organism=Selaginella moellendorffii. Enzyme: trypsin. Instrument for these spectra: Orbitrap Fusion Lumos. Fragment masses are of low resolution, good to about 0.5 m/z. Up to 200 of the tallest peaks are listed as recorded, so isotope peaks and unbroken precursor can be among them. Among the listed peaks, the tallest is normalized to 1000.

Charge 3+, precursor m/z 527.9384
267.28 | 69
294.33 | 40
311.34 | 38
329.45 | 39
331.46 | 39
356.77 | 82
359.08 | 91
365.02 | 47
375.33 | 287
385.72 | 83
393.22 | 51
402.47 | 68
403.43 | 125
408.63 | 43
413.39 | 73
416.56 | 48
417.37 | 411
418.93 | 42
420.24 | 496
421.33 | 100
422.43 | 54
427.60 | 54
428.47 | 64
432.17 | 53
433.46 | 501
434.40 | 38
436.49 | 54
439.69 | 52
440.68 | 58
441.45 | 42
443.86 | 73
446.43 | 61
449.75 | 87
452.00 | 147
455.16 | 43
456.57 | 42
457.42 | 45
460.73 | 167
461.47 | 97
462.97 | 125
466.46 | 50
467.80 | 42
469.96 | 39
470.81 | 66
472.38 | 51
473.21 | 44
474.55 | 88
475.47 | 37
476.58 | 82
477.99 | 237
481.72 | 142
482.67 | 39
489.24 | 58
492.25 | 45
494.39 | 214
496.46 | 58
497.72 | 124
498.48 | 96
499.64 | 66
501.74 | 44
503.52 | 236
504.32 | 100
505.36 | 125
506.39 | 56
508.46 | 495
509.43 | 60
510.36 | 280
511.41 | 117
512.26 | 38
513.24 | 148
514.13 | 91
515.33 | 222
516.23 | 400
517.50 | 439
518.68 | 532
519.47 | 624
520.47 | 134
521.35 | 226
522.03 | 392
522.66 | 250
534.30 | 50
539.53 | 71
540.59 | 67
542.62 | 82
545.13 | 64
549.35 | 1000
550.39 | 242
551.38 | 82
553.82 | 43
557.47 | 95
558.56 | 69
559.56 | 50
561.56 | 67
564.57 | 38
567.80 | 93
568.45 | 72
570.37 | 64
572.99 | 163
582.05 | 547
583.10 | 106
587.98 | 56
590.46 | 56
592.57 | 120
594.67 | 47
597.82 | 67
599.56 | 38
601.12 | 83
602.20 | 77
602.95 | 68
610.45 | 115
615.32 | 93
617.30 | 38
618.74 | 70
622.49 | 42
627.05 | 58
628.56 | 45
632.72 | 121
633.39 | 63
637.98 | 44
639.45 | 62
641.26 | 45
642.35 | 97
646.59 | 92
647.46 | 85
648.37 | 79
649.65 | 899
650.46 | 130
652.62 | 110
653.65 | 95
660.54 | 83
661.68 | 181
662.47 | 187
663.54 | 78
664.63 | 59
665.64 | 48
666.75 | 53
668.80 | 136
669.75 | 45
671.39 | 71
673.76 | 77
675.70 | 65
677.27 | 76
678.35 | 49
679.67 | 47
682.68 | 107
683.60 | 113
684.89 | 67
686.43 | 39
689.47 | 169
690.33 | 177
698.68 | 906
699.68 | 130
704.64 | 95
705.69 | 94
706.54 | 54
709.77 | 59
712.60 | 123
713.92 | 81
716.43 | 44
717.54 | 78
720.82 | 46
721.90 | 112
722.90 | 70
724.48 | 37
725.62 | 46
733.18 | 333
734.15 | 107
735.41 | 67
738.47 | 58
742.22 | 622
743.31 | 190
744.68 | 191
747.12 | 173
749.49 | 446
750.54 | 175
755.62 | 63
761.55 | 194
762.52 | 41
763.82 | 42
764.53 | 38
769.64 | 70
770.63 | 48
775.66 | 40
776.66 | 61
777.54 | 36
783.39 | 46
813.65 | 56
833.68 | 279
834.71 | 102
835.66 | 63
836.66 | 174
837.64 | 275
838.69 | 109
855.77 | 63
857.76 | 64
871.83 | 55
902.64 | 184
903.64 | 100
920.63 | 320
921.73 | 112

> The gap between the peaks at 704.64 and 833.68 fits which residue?
Peak-to-peak difference 129.04; matches glutamate (E), residue mass 129.04.

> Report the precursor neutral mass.
Multiplying (m/z − 1.00728) by 3 gives a neutral mass of 1580.793 Da.

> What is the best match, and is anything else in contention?
* VSLKEFESIEGTDK: firm, 99%

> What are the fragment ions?
  420.24 y4
  549.35 y5
  662.47 y6
  749.49 y7
  375.33 y7^2
  698.68 y12^2
  742.22 y13^2
  557.47 b5
  704.64 b6
  833.68 b7
  417.37 b7^2
  920.63 b8
  517.50 b9^2
  582.05 b10^2
  610.45 b11^2
  522.03 precursor-H2O^3
  421.33 y4+i
  550.39 y5+i
  663.54 y6+i
  750.54 y7+i
  834.71 b7+i
  921.73 b8+i

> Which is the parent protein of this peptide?
Uncharacterized protein (SELMODRAFT_24001, D8SAV1), residues 199 to 212 (shared; other genes: 2).